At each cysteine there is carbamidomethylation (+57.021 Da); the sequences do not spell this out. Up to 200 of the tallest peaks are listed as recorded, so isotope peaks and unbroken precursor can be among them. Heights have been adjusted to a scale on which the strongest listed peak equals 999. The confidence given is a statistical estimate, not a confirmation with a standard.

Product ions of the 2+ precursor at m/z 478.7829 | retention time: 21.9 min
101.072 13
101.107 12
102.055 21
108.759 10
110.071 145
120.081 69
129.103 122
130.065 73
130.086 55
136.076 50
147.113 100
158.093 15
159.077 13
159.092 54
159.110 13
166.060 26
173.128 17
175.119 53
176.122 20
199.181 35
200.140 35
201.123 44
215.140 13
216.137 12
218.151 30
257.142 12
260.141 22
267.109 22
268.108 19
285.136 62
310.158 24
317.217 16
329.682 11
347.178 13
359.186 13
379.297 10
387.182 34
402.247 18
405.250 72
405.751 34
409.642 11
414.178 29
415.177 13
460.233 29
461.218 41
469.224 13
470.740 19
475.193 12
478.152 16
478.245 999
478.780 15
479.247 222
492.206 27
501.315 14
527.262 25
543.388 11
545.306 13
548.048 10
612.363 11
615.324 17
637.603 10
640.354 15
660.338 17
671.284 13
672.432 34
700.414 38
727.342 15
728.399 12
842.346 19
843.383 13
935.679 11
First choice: FHEIIVAK [0.99]
PTMs: none
Chemical formula: C46H73N11O11
Error: +2.2 ppm
Bond coverage: 7 of 7
Precursor neutral mass: 955.551 Da
Residues whose order the peaks leave open: none
Labelled peaks:
* 101.11 = K immonium
* 102.06 = E immonium
* 110.07 = H immonium
* 120.08 = F immonium
* 129.10 = y1-18
* 130.09 = y1-17
* 147.11 = y1
* 200.14 = y2-18
* 201.12 = y2-17
* 218.15 = y2
* 257.14 = a2
* 285.14 = b2
* 317.22 = y3
* 405.25 = y7^2
* 405.75 = y7^2 isotope
* 414.18 = b3
* 478.78 = parent^2
* 527.26 = b4
* 543.39 = y5
* 640.35 = b5
* 672.43 = y6

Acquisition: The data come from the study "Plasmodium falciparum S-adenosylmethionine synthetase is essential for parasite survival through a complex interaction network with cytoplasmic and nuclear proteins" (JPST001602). Proteins were proteolysed with trypsin. These are HCD spectra.